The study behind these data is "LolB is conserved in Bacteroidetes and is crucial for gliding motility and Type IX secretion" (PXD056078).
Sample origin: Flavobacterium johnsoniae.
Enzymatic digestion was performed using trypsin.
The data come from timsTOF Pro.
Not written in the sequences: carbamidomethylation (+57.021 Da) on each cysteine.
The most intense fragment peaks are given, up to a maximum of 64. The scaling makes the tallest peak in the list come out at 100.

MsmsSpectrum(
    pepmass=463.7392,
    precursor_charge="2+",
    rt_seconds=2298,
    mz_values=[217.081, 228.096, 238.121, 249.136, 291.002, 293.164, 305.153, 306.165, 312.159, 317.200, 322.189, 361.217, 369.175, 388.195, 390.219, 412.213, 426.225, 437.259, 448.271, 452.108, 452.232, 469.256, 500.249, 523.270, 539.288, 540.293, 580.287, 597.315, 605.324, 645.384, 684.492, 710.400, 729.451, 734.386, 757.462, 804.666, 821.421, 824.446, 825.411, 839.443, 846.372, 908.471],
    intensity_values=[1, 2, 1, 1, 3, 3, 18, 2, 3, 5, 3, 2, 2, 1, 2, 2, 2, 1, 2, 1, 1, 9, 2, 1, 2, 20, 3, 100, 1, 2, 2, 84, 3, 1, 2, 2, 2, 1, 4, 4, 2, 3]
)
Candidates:
- SELGAFFR (99%)
Mods: none
Mass error: -2.1 ppm
Intensity explained: 75%
Backbone bonds with an ion: 6 of 7
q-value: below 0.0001
Precursor neutral mass: 925.464 Da
Interpreted peaks: {"322.189": "y2", "469.256": "y3", "540.293": "y4", "597.315": "y5", "710.400": "y6", "839.443": "y7", "217.081": "b2", "452.232": "y3-NH3", "523.270": "y4-NH3", "580.287": "y5-NH3", "312.159": "b3-H2O", "369.175": "b4-H2O"}